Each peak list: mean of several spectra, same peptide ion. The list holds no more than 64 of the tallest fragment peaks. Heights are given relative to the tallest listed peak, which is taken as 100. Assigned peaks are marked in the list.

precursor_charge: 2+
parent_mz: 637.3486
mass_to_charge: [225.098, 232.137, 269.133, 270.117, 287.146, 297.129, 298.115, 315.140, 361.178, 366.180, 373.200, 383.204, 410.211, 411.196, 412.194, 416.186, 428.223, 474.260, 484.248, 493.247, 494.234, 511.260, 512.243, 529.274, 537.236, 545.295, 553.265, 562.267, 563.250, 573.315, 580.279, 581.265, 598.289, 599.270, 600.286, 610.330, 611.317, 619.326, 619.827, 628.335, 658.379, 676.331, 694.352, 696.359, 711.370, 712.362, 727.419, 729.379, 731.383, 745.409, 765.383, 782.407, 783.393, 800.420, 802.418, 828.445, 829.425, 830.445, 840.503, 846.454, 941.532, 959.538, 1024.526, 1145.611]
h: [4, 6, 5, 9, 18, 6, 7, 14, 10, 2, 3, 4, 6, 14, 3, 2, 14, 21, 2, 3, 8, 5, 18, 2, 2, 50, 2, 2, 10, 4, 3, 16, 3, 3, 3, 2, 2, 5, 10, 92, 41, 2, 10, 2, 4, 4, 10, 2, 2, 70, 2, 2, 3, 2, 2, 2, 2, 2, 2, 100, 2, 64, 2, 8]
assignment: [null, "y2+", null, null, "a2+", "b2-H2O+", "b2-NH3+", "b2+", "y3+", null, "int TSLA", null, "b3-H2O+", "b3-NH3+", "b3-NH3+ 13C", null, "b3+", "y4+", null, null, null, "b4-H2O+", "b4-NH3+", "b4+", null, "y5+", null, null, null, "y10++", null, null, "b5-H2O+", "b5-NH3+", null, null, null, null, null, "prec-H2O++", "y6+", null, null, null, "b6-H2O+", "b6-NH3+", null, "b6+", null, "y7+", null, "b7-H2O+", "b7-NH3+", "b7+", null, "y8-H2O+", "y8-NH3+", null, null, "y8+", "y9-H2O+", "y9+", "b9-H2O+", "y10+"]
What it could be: {"QWLTSLAIEGR": "99%"}
Molecular formula: C57H92N16O17
Monoisotopic mass: 1272.6826 Da
Explained intensity: 82%
Backbone bonds with an ion: 9 of 10
Protein: Methionine S-methyltransferase (MMT1, Q8W519)

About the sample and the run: organism=Zea mays. Acquired with CID fragmentation.